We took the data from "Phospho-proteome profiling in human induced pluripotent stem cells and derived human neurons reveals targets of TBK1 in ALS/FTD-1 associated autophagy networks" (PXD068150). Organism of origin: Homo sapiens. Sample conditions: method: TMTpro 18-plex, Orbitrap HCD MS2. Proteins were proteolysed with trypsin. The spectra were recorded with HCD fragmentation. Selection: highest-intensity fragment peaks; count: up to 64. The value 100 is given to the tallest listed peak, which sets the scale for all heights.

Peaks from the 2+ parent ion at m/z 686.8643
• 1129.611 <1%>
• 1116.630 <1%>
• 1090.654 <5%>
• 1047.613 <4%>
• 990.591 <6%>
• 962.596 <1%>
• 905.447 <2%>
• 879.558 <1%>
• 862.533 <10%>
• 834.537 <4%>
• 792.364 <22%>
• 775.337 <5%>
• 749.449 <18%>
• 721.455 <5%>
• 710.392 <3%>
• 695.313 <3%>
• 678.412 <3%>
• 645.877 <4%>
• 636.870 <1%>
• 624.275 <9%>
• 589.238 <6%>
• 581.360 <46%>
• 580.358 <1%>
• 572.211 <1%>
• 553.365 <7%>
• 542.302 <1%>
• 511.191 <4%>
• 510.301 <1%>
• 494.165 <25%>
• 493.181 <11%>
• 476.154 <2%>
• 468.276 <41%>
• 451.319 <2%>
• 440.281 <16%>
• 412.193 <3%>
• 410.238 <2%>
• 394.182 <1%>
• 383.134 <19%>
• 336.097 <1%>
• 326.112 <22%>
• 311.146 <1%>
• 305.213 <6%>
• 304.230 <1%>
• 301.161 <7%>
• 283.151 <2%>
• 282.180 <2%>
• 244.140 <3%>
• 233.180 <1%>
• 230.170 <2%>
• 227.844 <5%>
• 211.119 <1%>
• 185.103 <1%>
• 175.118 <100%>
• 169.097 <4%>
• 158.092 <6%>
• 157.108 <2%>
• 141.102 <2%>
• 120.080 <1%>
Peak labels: y1 (175.118); y2 (326.112); y3 (383.134); y4 (511.191); y5 (624.275); y6 (695.313); y7 (792.364); y8 (905.447); b1 (468.276); b2 (581.360); b3 (678.412); b4 (749.449); b5 (862.533); b6 (990.591); b7 (1047.613); y1-H2O (157.108); y1-NH3 (158.092); y4-H2O (493.181); y4-NH3 (494.165); y7-NH3 (775.337); a1 (440.281); a2 (553.365); a4 (721.455); a5 (834.537); a6 (962.596); internal PA-CO (141.102); internal PA (169.097); internal LPA (282.180); internal PALQ (410.238); cleaved tag (305.213)
Possible sequences:
- [+304.2071]-YLPALQGC[+47.9847]R	good, 90%
Mods: a TMTpro tag on the N-terminus and trioxidation on C8
Formula: C53[13C]7H98N14[15N]2O18S
Calculated monoisotopic mass: 1371.7141 Da
Error: -0.1 ppm
Explained intensity: 87%
Cleavages seen: 8 of 8
Measured neutral mass: 1371.714 Da
Stretches of unproven order: none